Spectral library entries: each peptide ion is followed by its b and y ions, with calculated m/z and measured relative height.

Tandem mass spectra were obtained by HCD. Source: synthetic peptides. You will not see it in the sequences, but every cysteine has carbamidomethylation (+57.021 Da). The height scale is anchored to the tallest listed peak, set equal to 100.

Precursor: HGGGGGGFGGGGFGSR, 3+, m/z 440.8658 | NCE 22
175.119|2 y1
195.088|1 b2
233.624|9 y4++
240.601|4 b7++
262.135|3 y5++
290.646|12 y6++
314.135|27 b8++
319.172|40 y3
342.646|41 b9++
347.667|23 y8++
366.152|1 b5
371.157|16 b10++
399.668|9 b11++
421.201|9 y9++
423.173|7 b6
428.178|3 b12++
466.241|21 y4
480.195|100 b7
523.262|28 y5
580.284|37 y6
627.263|39 b8
637.305|38 y7
684.285|14 b9
694.327|57 y8
741.306|5 b10
798.328|2 b11
855.349|6 b12

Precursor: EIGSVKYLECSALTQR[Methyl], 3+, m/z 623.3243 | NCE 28
189.135|12 y1
243.134|19 b2
266.166|6 y4++
300.155|1 b3
317.193|14 y2
418.241|72 y3
425.216|10 y7++
489.737|2 y8++
510.274|2 b9++
531.325|84 y4
602.362|57 y5
689.394|73 y6
691.858|24 y11++
741.393|18 y12++
777.414|16 b7
784.909|7 y13++
813.419|100 y14++
849.425|47 y7
869.961|5 y15++
890.498|2 b8
978.467|22 y8
1019.541|7 b9
1091.551|19 y9
1254.615|19 y10

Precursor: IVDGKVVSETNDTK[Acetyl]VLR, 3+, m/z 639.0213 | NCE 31
175.119|45 y1
213.160|75 b2
288.203|38 y2
328.187|9 b3
329.716|6 y5++
387.271|44 y3
513.303|10 b5
557.377|61 y4
612.372|20 b6
658.425|93 y5
711.440|22 b7
773.452|85 y6
794.439|26 y14++
851.952|67 y15++
887.495|100 y7
901.486|30 y16++
927.515|11 b9
988.542|67 y8
1117.585|25 y9
1204.617|88 y10
1303.685|72 y11
1402.754|23 y12

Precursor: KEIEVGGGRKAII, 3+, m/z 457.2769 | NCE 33
132.102|96 y1
245.186|11 y2
258.145|17 b2
329.224|4 y6++
357.735|8 y7++
371.229|15 b3
386.245|24 y8++
435.780|35 y9++
500.301|47 y10++
527.804|24 b10++
556.843|40 y11++
563.322|36 b11++
599.340|6 b5
619.864|32 b12++
621.364|46 y12++
714.462|22 y7
771.484|100 y8
870.552|43 y9
999.595|39 y10

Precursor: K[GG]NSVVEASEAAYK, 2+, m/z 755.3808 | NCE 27
147.113|10 y1
310.176|17 y2
357.188|27 b2
381.213|11 y3
386.203|6 b6++
444.220|18 b3
452.250|13 y4
543.289|26 b4
581.293|8 y5
642.357|27 b5
668.325|20 y6
739.362|28 y7
771.400|6 b6
842.437|8 b7
868.405|53 y8
967.473|100 y9
1066.542|33 y10
1129.548|7 b10
1153.573|87 y11
1200.585|13 b11
1267.616|25 y12
1363.649|6 b12

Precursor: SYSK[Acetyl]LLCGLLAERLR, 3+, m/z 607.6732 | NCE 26
251.103|14 b2
338.135|3 b3
464.290|3 y8++
508.240|1 b4
544.306|12 y9++
600.848|33 y10++
621.324|2 b5
657.390|47 y11++
742.443|18 y12++
785.958|100 y13++

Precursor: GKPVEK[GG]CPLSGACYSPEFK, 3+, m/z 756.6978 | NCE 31
147.113|12 y1
186.124|75 b2
283.176|4 b3
294.181|34 y2
382.245|7 b4
423.224|4 y3
457.232|3 b7++
465.705|13 y7++
505.758|3 b8++
511.287|11 b5
520.277|81 y4
562.300|11 b9++
573.250|3 y10++
605.816|7 b10++
607.309|43 y5
634.327|3 b11++
669.845|8 b12++
678.319|14 y12++
749.861|6 b13++
753.425|7 b6
758.334|9 y13++
770.372|42 y6
879.403|5 y14++
913.456|21 b7
930.403|48 y7
943.924|4 y15++
993.458|4 y16++
1001.440|23 y8
1041.985|46 y17++
1058.461|66 y9
1123.593|7 b9
1145.493|100 y10
1258.577|9 y11
1355.630|31 y12
1515.661|8 y13